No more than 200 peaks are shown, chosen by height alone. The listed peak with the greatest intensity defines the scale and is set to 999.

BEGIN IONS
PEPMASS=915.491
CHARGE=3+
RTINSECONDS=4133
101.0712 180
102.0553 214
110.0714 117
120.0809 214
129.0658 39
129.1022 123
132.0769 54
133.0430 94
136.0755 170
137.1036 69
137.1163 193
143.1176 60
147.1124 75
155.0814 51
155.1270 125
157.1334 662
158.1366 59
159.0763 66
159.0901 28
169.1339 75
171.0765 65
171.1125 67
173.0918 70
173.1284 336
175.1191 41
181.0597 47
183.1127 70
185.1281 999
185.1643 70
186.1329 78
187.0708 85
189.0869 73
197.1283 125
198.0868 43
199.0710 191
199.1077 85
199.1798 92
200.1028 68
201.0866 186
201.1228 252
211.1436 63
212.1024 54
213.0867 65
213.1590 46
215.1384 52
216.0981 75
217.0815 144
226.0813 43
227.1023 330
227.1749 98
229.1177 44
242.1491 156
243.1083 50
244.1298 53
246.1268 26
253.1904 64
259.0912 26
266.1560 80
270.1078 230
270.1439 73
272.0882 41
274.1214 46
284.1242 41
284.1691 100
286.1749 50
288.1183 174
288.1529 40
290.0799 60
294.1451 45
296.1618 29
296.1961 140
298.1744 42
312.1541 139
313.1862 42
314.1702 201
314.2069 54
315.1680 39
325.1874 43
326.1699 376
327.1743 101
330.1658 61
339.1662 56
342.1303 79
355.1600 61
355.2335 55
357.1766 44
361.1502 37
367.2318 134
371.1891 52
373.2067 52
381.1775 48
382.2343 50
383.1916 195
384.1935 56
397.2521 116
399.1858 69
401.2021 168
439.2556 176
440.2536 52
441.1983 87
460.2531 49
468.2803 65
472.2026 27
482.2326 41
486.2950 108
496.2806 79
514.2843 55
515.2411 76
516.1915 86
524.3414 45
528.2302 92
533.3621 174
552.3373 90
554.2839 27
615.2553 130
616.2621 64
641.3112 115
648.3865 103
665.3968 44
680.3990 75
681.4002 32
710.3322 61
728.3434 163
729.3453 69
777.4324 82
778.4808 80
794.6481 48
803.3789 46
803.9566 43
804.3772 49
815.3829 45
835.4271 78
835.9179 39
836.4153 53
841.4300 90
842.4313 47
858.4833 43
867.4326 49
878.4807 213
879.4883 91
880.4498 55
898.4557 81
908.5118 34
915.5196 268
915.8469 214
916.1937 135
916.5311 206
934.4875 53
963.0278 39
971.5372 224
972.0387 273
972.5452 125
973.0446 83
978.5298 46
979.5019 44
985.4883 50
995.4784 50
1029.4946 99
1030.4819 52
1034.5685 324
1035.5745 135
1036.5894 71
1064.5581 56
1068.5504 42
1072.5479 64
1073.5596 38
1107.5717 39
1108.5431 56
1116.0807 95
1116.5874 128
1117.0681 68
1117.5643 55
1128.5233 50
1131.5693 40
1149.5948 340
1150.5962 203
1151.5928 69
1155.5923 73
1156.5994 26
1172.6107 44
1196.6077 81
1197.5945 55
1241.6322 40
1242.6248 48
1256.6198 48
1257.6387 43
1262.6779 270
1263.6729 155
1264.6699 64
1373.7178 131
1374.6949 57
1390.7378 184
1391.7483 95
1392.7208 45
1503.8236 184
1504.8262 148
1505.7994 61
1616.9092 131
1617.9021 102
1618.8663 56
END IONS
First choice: LAESLSSDPEVLLQIDGVTEDK[+8.0142]LEK[+8.0142], probability 0.90
Modified residues: a heavy SILAC label on K22 and a heavy SILAC label on K25
Intensity explained: 50%
Protein: RecQ-like DNA helicase BLM (BLM, P54132)
Protein positions: 1249-1273
Protein's organism: Homo sapiens
Precursor neutral mass: 2743.451 Da
Order not fixed by the main ion series: L1-A2, S6-D8, P9-E10, G17-V18
Fragment annotation:
y1	155.13
y2	284.17
y3	397.25
y4	533.36
y5	648.39
y6	777.43
y7	878.48
y9	1034.57
y10	1149.59
y11	1262.68
y12	1390.74
y13	1503.82
y14	1616.91
y15^2+	858.48
y17^2+	971.54
y20^2+	1116.08
b2	185.13
b3	314.17
b4	401.20
b5	514.28
b8	803.38
b12	1241.63
y1-H2O	137.12
y2-H2O	266.16
y12-NH3	1373.72
y17-NH3^2+	963.03
y20-NH3^2+	1107.57
b3-H2O	296.16
b4-H2O	383.19
b5-H2O	496.28
a2	157.13
a3	286.17
a4	373.21
a5	486.30
internal AES-H2O	270.11
internal SLS-H2O	270.14
internal AES	288.12
internal SLS	288.15
internal ESL-H2O	312.15
internal PEV	326.17
internal ESL	330.17
internal DPE	342.13
internal LLQ	355.23
internal QID	357.18
internal PEVL	439.26
internal DPEV	441.20
internal TEDK[+8.0142]	482.23
internal PEVLL	552.34
internal PEVLLQ	680.40
immonium Q	101.07
immonium E	102.06
a2 isotope	158.14
b2 isotope	186.13
internal PEV isotope	327.17
b4-H2O isotope	384.19
internal PEVLLQ isotope	681.40
y7 isotope	879.49
y17^2+ isotope	972.04
y17^2+ 2nd isotope	972.55
y17^2+ 3rd isotope	973.04
y9 isotope	1035.57
y20^2+ isotope	1116.59
y10 isotope	1150.60
y10 2nd isotope	1151.59
b12 isotope	1242.62
y11 isotope	1263.67
y11 2nd isotope	1264.67
y12 isotope	1391.75
y13 isotope	1504.83
y14 isotope	1617.90

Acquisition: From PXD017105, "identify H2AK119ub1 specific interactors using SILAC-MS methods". The sample was prepared from Homo sapiens. Conditions of this sample: strain: HEK293T; material: nuclear extract pull-down; extract: mononucleosome pull-down, in-gel digest; bait: H2AK119ub1 mononucleosome and unmodified H2A mononucleosome mixed. The protein sample was treated with trypsin for digestion. Instrument and fragmentation method: Q Exactive, HCD.